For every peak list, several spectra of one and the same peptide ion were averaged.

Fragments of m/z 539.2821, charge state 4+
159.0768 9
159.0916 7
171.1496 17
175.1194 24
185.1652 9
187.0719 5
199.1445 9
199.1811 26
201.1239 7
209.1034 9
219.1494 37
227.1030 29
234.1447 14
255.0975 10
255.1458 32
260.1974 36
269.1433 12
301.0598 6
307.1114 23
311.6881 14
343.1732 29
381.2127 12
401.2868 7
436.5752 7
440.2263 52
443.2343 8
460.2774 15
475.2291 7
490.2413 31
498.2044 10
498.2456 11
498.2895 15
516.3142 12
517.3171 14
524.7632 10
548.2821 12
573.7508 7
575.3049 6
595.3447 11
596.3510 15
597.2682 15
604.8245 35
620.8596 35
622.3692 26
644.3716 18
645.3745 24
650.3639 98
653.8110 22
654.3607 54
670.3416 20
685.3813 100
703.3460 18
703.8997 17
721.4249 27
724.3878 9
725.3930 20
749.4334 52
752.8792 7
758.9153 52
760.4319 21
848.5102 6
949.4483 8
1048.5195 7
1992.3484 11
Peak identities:
159.0768  a2
171.1496  internal VV-28
187.0719  b2
199.1445  internal VV
201.1239  internal IS
209.1034  internal HA
260.1974  y2
269.1433  b5^2
343.1732  b3
440.2263  b4
460.2774  y4
548.2821  y10-98^2
575.3049  y5
597.2682  y10^2
604.8245  y11-98^2
622.3692  a6
650.3639  b6
653.8110  y11^2
654.3607  y12-98^2
703.3460  y12^2
703.8997  y13-98^2
749.4334  b7
752.8792  y13^2
760.4319  y14-98^2
Candidate peptides:
1. DARPPLVVISRS(ph)HADAELK: 65%
2. DARPPLVVIS(ph)RSHADAELK: 30%
Source protein: 3'(2'),5'-bisphosphate nucleotidase CysQ (cysQ, P22255); Residues: 146-164

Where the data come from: The sample analysed here came from Escherichia coli. Peptide fragmentation: HCD.